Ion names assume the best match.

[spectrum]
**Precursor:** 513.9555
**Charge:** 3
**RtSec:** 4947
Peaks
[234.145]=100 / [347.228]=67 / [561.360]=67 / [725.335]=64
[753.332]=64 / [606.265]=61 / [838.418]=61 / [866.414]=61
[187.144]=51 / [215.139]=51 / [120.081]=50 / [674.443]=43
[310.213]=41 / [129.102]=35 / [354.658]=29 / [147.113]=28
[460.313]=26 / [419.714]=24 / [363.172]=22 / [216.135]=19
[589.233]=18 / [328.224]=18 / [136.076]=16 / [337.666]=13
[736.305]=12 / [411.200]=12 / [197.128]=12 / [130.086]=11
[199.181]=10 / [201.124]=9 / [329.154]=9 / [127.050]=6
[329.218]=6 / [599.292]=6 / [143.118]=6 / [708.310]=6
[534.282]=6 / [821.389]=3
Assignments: y1 147.113, y2 234.145, y3 347.228, y4 460.313, y5 561.360, y6 674.443, b5 606.265, b6 753.332, b7 866.414, y1-H2O 129.102, y1-NH3 130.086, y2-H2O 216.135, y3-H2O 329.218, b5-NH3 589.233, b6-NH3 736.305, a6 725.335, a7 838.418, LT-CO internal 187.144, LT-H2O internal 197.128, LS internal 201.124, LT internal 215.139, LLT-H2O internal 310.213, LLT internal 328.224, F immonium 120.081, Y immonium 136.076
Interpretation: GNYRDFLLTLLSK (99%)
Share of listed intensity explained: 87%
Cleavages seen: 8 of 12
Neutral mass: 1538.845 Da
Residues whose order the peaks leave open: G1-D5

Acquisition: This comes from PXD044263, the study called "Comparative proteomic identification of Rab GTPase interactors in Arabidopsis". Source organism: Arabidopsis thaliana. Sample conditions: strain: Col-0; material: roots; treatment: naphthyl acetic acid; dose: 5 µM; time: 3 days after treatment (17 days growth); medium: 0.3x Murashige and Skoog, 1% sucrose, liquid; extract: anti-GFP co-immunoprecipitation of crosslinked microsomes. Proteolysis: trypsin. Spectra were acquired on Q Exactive.